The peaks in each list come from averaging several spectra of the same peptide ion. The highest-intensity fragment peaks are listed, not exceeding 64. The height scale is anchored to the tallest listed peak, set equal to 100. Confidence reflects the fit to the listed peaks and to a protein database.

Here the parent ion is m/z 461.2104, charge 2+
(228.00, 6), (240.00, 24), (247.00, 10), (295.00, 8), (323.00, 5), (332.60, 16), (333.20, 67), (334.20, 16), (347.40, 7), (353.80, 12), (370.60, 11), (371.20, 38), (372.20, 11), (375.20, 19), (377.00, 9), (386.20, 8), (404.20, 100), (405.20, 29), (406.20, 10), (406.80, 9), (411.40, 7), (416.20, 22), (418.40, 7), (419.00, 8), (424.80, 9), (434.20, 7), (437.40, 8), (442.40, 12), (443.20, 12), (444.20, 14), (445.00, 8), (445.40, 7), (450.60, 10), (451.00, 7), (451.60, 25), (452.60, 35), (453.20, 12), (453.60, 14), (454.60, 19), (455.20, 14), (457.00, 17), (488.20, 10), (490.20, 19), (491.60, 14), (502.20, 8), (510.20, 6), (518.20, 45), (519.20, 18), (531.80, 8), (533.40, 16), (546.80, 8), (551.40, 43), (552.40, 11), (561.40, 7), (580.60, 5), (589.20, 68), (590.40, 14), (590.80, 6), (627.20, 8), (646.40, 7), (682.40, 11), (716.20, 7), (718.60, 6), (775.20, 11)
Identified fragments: 333.20 y3 | 404.20 y4 | 551.40 y5 | 682.40 y6 | 240.00 b2 | 371.20 b3 | 518.20 b4 | 589.20 b5 | 646.40 b6 | 386.20 y4-H2O | 452.60 p-H2O++ | 372.20 b3 13C | 405.20 y4 13C | 519.20 b4 13C | 552.40 y5 13C
First choice: E[-18.0106]QMFAGEK
Estimated confidence: secure
Not ruled out: none found
Elemental formula: C40H60N10O13S
Calculated mass: 920.4062 Da
Intensity explained: 49%

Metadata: The sample material stems from Danio rerio. The fragmentation method was CID. MS2 resolution: low (0.5 m/z tolerance).